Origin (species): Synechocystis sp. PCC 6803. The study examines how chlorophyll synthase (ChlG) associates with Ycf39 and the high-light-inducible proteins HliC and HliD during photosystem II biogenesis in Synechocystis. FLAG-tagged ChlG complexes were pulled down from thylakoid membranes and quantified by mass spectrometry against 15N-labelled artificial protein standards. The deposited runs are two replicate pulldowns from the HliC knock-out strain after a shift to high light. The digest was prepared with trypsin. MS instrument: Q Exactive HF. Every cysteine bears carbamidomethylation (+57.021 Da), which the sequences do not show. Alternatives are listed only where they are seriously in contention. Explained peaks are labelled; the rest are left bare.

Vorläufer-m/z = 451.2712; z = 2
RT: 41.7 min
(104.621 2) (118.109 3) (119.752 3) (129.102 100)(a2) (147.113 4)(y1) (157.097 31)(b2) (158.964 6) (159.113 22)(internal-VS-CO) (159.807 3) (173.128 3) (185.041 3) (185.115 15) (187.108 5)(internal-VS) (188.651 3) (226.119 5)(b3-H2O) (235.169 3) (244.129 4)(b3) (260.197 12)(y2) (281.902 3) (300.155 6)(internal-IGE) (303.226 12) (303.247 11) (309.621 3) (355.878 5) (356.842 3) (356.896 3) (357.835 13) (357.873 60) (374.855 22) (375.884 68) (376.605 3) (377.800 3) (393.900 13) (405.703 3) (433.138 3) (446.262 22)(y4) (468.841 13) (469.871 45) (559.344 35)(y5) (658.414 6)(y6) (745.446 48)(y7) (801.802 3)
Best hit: GVSVIGELK
Estimated probability: 0.99
Formula: C40H72N10O13; Theoretical neutral mass: 900.5280 Da; Precursor error: -0.2 ppm; Bond coverage: 6 of 8; Protein match: Transcription regulator LexA (lexA, P73722); Position in protein: 75-83; Organism: Synechocystis sp.; Observed mass: 900.528 Da